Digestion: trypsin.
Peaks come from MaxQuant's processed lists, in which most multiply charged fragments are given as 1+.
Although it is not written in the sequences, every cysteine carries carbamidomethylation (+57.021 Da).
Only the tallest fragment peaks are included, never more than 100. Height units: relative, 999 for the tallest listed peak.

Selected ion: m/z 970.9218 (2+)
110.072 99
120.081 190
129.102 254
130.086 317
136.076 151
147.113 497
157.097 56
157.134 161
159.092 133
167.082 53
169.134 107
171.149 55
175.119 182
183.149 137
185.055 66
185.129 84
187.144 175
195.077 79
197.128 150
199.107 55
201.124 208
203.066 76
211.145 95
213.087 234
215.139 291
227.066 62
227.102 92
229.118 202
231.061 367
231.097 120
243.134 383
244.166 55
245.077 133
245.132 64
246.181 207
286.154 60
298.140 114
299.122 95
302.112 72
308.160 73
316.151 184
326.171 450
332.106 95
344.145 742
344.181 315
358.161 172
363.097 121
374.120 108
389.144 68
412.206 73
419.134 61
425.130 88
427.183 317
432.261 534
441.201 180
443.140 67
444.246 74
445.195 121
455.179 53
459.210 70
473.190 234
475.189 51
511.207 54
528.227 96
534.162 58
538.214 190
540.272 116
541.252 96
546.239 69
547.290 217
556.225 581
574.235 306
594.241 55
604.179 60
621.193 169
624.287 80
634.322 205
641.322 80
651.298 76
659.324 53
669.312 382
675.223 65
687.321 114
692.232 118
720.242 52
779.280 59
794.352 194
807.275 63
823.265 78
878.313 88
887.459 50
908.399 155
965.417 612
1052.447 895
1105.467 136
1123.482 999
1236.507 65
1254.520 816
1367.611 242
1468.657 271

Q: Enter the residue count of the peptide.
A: 17 residues in total.

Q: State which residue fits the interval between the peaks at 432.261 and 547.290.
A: Difference 115.029, in line with aspartate (D) (residue mass 115.027).

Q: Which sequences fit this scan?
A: DDLETLMASGNCSDWVK [0.99]

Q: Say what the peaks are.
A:
129.102,y1-H2O
130.086,y1-NH3
147.113,y1
159.092,Imm-W
187.144,internal TL-CO
197.128,internal TL-H2O
201.124,internal DL-CO
203.066,a2
213.087,internal ET-H2O
215.139,internal TL
229.118,internal DL
231.061,b2
231.097,internal ET
243.134,internal LE
245.132,internal LM
246.181,y2
286.154,internal WV
302.112,internal DW
316.151,a3
326.171,internal LET-H2O
344.145,b3
344.181,internal LET
358.161,internal DLE
363.097,internal CSD
389.144,internal SDW
419.134,internal SGNC
432.261,y3
445.195,a4
455.179,b4-H2O
459.210,internal DLET
473.190,b4
546.239,a5
547.290,y4
556.225,b5-H2O
574.235,b5
634.322,y5
659.324,a6
669.312,b6-H2O
687.321,b6
794.352,y6
908.399,y7
965.417,y8
1052.447,y9
1105.467,y10-H2O
1123.482,y10
1236.507,y11-H2O
1254.520,y11
1367.611,y12
1468.657,y13

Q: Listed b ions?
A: b2, b3, b4, b5 and b6.